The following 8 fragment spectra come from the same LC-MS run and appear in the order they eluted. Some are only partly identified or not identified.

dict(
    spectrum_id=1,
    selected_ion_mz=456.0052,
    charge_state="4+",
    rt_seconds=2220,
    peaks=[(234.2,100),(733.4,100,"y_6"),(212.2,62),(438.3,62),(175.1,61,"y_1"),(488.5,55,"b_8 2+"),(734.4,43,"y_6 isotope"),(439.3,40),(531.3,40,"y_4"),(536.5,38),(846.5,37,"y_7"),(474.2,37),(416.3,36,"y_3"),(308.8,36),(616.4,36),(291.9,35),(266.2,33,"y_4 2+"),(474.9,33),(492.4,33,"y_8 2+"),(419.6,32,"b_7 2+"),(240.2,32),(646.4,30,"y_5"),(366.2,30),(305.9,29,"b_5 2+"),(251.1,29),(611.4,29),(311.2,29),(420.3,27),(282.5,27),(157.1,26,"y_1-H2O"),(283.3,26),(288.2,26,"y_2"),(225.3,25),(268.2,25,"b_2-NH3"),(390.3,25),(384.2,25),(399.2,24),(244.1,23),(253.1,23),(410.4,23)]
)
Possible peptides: {"RKPLN[Deamidated]IDHLSDDKLR": 0.90}
Chemical formula: C78H133N25O25; Calculated monoisotopic mass: 1819.9904 Da; Mass error: +0.7 ppm

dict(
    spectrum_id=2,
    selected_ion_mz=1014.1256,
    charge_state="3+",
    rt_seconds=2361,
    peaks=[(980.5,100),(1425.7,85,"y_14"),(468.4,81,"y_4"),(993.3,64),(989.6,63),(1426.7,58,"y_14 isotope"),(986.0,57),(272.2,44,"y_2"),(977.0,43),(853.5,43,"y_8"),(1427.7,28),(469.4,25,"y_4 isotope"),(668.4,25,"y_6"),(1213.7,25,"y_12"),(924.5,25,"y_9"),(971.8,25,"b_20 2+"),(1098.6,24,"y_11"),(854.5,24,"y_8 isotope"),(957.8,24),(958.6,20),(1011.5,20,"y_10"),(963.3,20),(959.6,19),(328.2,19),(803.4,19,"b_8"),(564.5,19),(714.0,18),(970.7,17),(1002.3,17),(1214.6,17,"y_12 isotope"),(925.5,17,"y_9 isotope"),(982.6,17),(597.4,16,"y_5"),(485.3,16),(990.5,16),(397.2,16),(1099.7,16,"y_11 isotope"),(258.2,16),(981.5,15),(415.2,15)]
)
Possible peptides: {"AEN[Deamidated]GLSTEPSSAAAAQEPDDSSAGQAEPVPR": 0.50}

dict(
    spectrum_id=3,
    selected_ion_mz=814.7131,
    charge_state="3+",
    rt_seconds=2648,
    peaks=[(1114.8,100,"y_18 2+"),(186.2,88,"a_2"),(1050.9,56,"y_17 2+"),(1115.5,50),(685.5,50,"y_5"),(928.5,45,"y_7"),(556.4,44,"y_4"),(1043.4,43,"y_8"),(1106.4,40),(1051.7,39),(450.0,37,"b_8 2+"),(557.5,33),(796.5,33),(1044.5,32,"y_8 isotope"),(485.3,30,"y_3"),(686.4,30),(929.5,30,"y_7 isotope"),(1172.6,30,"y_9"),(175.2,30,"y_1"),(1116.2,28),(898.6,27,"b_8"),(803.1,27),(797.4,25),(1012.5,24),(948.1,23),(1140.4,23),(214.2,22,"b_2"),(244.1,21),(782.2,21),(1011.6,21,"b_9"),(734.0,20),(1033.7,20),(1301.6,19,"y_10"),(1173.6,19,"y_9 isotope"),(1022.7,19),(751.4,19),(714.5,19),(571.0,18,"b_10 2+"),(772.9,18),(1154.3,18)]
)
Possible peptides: {"NVKGIRDDIEEEDDQEAYFR at M+1": 0.99}
Chemical formula: C103H157N29O40; Calculated monoisotopic mass: 2440.1143 Da

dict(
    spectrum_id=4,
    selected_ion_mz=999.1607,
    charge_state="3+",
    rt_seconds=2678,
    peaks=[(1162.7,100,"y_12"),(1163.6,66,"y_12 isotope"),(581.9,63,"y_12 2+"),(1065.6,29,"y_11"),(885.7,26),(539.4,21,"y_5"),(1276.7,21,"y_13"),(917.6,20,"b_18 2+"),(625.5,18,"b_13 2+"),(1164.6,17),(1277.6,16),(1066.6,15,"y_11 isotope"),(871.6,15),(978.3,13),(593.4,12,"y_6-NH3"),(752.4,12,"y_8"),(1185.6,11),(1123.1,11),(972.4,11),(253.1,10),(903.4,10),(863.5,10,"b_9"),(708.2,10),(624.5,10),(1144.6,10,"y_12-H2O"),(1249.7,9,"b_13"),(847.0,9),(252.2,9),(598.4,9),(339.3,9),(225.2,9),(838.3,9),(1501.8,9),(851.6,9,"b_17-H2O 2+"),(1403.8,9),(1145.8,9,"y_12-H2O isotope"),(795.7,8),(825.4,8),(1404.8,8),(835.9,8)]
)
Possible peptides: {"VSAGR[Methyl]GSM[Oxidation]SSGLEFVSHNPPSEAAAPPVAR": 0.30}

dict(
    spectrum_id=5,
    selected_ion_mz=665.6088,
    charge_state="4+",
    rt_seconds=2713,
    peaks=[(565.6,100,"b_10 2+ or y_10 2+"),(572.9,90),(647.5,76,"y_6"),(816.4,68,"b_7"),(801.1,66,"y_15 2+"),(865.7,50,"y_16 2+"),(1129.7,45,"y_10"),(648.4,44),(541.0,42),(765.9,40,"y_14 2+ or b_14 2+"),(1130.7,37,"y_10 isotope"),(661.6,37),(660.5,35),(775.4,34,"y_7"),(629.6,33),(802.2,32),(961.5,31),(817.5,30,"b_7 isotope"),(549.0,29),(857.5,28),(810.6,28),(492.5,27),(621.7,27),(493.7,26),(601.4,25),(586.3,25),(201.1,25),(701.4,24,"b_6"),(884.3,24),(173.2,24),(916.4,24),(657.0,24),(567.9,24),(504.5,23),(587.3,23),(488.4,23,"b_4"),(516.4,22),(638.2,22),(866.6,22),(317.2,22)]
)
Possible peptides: {"KPYVVNDLEAEASLPEKKGNTLSR at M+1": 0.99}
Chemical formula: C116H192N32O39; Calculated monoisotopic mass: 2657.4024 Da

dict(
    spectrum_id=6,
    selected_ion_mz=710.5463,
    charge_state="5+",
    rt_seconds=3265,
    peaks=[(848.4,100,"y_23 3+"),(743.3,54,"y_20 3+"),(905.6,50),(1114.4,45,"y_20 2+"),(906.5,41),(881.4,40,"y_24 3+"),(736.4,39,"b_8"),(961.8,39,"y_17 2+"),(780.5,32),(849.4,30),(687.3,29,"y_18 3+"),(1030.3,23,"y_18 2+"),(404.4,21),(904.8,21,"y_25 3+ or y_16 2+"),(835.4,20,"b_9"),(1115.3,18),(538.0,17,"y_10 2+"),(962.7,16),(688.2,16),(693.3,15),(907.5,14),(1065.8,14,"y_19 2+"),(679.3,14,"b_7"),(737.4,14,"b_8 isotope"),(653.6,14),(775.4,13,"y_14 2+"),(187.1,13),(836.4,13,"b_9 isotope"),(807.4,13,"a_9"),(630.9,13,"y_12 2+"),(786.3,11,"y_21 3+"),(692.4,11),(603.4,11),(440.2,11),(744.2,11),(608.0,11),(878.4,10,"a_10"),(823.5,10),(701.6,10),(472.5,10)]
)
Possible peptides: {"AQHGDGLGVAVGEEPAHIC[Carbamidomethyl]VEC[Carbamidomethyl]GEGFVQGAALRR at M+2": 0.90}
Chemical formula: C149H236N48O49S2; Calculated monoisotopic mass: 3545.6892 Da

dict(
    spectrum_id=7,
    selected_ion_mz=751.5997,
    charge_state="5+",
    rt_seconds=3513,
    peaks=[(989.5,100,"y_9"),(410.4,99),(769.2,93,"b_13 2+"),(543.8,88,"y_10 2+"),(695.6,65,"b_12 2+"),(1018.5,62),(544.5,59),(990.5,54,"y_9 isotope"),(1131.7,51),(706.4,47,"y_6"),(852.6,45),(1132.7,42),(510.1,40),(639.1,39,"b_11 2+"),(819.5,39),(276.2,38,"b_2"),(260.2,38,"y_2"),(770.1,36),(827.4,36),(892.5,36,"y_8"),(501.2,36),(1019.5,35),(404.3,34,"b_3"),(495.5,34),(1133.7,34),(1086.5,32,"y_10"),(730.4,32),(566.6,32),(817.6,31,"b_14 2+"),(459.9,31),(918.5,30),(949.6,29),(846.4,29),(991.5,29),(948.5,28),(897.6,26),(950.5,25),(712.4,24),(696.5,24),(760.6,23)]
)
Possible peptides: {"FKKPGSKNFQNIFPPSATLHLSNIPPSVSEDDLK at M+1": 0.90}
Chemical formula: C171H266N44O51; Calculated monoisotopic mass: 3751.9574 Da

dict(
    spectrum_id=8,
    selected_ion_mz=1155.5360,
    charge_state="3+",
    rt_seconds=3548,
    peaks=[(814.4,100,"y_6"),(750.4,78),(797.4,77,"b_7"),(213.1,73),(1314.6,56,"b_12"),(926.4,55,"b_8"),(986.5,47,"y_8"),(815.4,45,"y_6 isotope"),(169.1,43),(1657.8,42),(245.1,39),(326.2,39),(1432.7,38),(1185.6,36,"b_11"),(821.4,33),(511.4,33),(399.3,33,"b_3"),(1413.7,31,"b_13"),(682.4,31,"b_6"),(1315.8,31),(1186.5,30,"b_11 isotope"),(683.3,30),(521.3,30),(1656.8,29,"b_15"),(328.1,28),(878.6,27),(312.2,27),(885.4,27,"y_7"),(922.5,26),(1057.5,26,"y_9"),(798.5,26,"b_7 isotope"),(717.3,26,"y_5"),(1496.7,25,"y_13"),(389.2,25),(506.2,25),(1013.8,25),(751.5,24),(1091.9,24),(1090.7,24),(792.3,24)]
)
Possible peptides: {"LERSPVDESGDEVQDPDVPVENATAPFFEM[Oxidation]K at M+1": 0.90, "LERSPVDESGDEVQDPDVPVENATAP[Oxidation]FFEMK at M+1": 0.05}
Same sequence; the site is what is uncertain.
Chemical formula: C149H227N37O56S; Calculated monoisotopic mass: 3462.5773 Da

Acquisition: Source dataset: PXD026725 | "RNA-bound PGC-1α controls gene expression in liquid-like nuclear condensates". Taxon: Mus musculus. C2C12 myotube nuclear extracts incubated with His-tagged PGC-1α CTD (or no bait), RNase A or RNasin pretreatment; His pull-down, TCA precipitation, trypsin digest, C18 cleanup; nanoLC-MS/MS DDA on Orbitrap Fusion Lumos; Progenesis export. Protease: trypsin. Fragments were measured at unit resolution, so match them within 0.5 m/z.